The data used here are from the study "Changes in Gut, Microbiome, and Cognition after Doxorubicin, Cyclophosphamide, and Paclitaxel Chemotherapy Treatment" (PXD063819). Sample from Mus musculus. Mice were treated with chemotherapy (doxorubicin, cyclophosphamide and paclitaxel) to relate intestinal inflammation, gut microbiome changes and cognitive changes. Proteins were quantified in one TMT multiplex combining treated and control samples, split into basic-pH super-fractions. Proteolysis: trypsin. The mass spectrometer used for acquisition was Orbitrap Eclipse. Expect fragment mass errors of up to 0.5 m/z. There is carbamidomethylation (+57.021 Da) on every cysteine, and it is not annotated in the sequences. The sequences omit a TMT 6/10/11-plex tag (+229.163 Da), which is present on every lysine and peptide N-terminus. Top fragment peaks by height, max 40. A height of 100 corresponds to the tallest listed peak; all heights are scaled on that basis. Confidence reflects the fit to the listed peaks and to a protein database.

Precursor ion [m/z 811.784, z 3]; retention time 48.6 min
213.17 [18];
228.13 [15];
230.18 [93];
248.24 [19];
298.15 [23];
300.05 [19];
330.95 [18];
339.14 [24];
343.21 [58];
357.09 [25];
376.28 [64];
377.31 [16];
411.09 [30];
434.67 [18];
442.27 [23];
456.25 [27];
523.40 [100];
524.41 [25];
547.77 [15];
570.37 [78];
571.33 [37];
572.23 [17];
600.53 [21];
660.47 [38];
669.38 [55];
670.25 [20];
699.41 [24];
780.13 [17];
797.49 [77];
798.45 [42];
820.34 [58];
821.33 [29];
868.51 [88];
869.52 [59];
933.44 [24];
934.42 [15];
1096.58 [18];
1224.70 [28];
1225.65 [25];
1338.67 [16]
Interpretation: ILNVQAPDSGIYICHFK
ID confidence: very high
Mods: only the fixed ones
Molecular formula: C106[13C]8H179N25[15N]2O29S
Theoretical neutral mass: 2432.3292 Da
Share of listed intensity explained: 69%
Bond coverage: 12 of 16
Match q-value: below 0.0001
Stretches of unproven order: V4-Q5, P7-G10
Interpreted peaks:
ion	m/z
y1	376.28
y2	523.40
y3	660.47
y3^2+	330.95
y4	820.34
y5	933.44
y6	1096.58
b1	343.21
b2	456.25
b3	570.37
b5	797.49
b6	868.51
b10	1224.70
b4 or b11^2+	669.38
y1 isotope	377.31
y2 isotope	524.41
b3 isotope	571.33
b5 isotope	798.45
y4 isotope	821.33
b6 isotope	869.52
y5 isotope	934.42
b10 isotope	1225.65